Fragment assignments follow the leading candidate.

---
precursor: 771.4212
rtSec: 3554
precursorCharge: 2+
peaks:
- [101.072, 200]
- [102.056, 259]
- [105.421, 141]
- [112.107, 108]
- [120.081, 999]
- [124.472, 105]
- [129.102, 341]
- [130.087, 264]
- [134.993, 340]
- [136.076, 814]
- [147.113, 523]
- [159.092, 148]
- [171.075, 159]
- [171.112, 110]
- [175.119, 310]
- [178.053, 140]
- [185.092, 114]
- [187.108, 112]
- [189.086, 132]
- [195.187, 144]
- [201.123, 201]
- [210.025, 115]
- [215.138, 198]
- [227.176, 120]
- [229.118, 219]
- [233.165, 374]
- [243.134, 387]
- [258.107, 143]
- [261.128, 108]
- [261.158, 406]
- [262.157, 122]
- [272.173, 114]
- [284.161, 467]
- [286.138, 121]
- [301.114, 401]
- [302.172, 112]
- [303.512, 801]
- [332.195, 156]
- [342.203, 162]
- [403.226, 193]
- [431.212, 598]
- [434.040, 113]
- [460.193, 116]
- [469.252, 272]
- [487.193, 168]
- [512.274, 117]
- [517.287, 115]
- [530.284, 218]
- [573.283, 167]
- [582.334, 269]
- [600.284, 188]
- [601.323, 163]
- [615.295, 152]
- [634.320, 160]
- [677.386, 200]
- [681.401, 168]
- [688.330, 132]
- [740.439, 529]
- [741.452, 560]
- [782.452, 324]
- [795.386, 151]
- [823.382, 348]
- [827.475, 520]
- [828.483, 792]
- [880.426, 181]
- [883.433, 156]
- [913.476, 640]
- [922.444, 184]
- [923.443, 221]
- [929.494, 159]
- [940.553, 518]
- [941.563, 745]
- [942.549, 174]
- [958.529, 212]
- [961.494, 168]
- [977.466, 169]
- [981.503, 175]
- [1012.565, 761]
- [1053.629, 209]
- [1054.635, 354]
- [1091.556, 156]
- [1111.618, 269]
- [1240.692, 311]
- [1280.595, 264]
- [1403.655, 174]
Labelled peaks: 147.113 y1 +K; 261.158 y3 +GG; 332.195 y4 +A; 469.252 y5 +H; 582.334 y6 +L; 681.401 y7 +V; 782.452 y8 +T; 913.476 y9 +M; 1012.565 y10 +V; 1111.618 y11 +V; 1240.692 y12 +E; 677.386 y13²⁺ +L; 189.086 b2 +ST; 302.172 b3 +L; 431.212 b4 +E; 530.284 b5 +V; 129.102 y1-H2O; 130.087 y1-NH3; 187.108 y2-NH3; 171.075 b2-H2O; 284.161 b3-H2O; 512.274 b5-H2O; 342.203 int LEV; 102.056 Imm-E
Ranked matches:
1) STLEVVMTVLHAGGK [99%]
Mods: none
Formula: C67H116N18O21S
Calculated monoisotopic mass: 1540.8283 Da
Matched intensity: 31%
Observed mass: 1540.828 Da
Order not shown by the fragments: S1-T2

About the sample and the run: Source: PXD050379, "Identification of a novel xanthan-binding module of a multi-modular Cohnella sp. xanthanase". Organism: Cohnella sp. Protein cleavage by trypsin. Instrument: Q Exactive HF, HCD.